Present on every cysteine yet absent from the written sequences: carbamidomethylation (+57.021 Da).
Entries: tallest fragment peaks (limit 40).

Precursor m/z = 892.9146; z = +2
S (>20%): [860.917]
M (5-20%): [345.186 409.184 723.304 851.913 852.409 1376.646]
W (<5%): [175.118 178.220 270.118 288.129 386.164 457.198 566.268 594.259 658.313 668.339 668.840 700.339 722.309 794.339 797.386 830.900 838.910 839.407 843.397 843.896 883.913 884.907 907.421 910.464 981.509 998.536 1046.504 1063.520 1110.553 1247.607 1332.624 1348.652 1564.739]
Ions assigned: 175.12 y_1 +R, 409.18 y_3 +M(+15.99)S, 722.31 y_6 +PTD, 700.34 y_12++, 386.16 b_4, 457.20 b_5 +A, 594.26 b_6 +H, 723.30 b_7 +E, 794.34 b_8 +A, 907.42 b_9 +I, 1063.52 b_10 +R, 1376.65 b_13 +PTD, 345.19 y_3-CH4SO, 658.31 y_6-CH4SO, 998.54 y_9-CH4SO, 668.34 y_12-CH4SO++, 1046.50 b_10-NH3, 566.27 a_6, 1348.65 a_13, 860.92 p-CH4SO++, 883.91 p-H2O++, 668.84 y_12-CH4SO++ M+1
Sequences that fit:
1. GAQEAHEAIRPTDM(+15.99)SR (99%)
Formula: C71H117N25O27S
Theoretical neutral mass: 1783.8271 Da
Bonds covered: 9 of 15
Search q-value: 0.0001
From protein: DNA topoisomerase 1 (topA, A5FIU3)
Residues: 324-339
Organism: Flavobacterium johnsoniae
Neutral mass: 1783.815 Da
Residues the ladder does not order: G1-E4, P11-D13, M14-S15

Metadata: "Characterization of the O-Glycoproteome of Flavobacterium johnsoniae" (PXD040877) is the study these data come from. Sampled organism(s): Flavobacterium johnsoniae UW101. Sample details: strain: UW101; material: soluble fraction; extract: SDS-PAGE gel bands, trypsin digest. The proteins had been digested by trypsin. The peptides were measured on Orbitrap Fusion Lumos.